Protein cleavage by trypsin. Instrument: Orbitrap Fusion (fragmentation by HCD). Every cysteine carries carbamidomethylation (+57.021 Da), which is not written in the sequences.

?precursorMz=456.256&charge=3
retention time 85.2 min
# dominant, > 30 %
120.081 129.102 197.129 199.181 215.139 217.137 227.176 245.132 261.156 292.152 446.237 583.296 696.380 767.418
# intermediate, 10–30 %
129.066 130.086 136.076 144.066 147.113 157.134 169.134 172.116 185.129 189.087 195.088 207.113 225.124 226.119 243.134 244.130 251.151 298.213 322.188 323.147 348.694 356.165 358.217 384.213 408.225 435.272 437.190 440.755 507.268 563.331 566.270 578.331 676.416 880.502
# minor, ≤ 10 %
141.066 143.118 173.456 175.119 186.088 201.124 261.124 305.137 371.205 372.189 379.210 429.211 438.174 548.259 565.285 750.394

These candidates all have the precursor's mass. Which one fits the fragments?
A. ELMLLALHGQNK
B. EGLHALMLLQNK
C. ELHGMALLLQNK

Best fit: A
Matched b and y fragment ions: 12 for A, 2 for B and 3 for C.

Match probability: 0.99
Fragment matches: 147.113 [y1+], 261.156 [y2+], 446.237 [y4+], 583.296 [y5+], 292.152 [y5++], 696.380 [y6+], 348.694 [y6++], 767.418 [y7+], 384.213 [y7++], 880.502 [y8+], 440.755 [y8++], 243.134 [b2+], 129.102 [y1-H2O+], 130.086 [y1-NH3+], 244.130 [y2-NH3+], 371.205 [y3-H2O+], 372.189 [y3-NH3+], 429.211 [y4-NH3+], 566.270 [y5-NH3+], 750.394 [y7-NH3+], 225.124 [b2-H2O+], 356.165 [b3-H2O+], 215.139 [a2+], 157.134 [int(LA-CO)], 185.129 [int(LA)], 186.088 [int(GQ)], 195.088 [int(HG)], 199.181 [int(LL-CO)], 217.137 [int(LM-CO)], 227.176 [int(LL)], 245.132 [int(LM)], 251.151 [int(LH)], 298.213 [int(LLA)], 322.188 [int(ALH)], 323.147 [int(HGQ)], 358.217 [int(LML)], 379.210 [int(ALHG)], 435.272 [int(LALH)], 437.190 [int(HGQN)]